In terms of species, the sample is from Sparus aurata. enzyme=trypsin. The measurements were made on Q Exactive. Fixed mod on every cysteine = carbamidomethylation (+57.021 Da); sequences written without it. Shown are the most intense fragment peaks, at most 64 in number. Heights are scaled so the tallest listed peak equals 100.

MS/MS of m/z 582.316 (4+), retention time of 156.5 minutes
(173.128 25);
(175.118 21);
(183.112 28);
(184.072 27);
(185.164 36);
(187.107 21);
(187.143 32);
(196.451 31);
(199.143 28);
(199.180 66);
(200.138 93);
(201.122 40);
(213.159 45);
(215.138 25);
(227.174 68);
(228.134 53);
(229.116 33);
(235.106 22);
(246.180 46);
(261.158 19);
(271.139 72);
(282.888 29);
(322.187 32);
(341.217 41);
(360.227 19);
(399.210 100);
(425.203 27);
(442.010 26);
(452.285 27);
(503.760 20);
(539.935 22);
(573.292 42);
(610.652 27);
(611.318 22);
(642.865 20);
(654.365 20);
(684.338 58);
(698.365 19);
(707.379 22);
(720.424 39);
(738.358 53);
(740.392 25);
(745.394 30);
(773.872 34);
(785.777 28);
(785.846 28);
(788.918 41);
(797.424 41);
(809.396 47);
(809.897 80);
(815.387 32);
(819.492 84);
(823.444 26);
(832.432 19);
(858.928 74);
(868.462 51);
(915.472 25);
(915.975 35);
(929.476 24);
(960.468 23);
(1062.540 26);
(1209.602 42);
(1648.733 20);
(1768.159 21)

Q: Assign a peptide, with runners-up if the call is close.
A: GVNLLLVAAHEFGHALGLDHSR
Chance of being right: 99%

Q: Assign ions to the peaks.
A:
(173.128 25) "?";
(175.118 21) "y1";
(183.112 28) "?";
(184.072 27) "?";
(185.164 36) "?";
(187.107 21) "?";
(187.143 32) "?";
(196.451 31) "?";
(199.143 28) "?";
(199.180 66) "?";
(200.138 93) "?";
(201.122 40) "?";
(213.159 45) "?";
(215.138 25) "?";
(227.174 68) "?";
(228.134 53) "?";
(229.116 33) "?";
(235.106 22) "?";
(246.180 46) "?";
(261.158 19) "?";
(271.139 72) "b3";
(282.888 29) "?";
(322.187 32) "int. HAL";
(341.217 41) "int. NLL";
(360.227 19) "?";
(399.210 100) "y3";
(425.203 27) "?";
(442.010 26) "?";
(452.285 27) "?";
(503.760 20) "?";
(539.935 22) "y15+++";
(573.292 42) "?";
(610.652 27) "y17+++";
(611.318 22) "?";
(642.865 20) "?";
(654.365 20) "?";
(684.338 58) "y6";
(698.365 19) "?";
(707.379 22) "?";
(720.424 39) "?";
(738.358 53) "y13++";
(740.392 25) "?";
(745.394 30) "?";
(773.872 34) "y14++";
(785.777 28) "?";
(785.846 28) "?";
(788.918 41) "?";
(797.424 41) "y7";
(809.396 47) "y15++";
(809.897 80) "y15++ isotope";
(815.387 32) "?";
(819.492 84) "?";
(823.444 26) "?";
(832.432 19) "?";
(858.928 74) "y16++";
(868.462 51) "y8";
(915.472 25) "y17++";
(915.975 35) "y17++ isotope";
(929.476 24) "?";
(960.468 23) "?";
(1062.540 26) "y10";
(1209.602 42) "y11";
(1648.733 20) "?";
(1768.159 21) "?"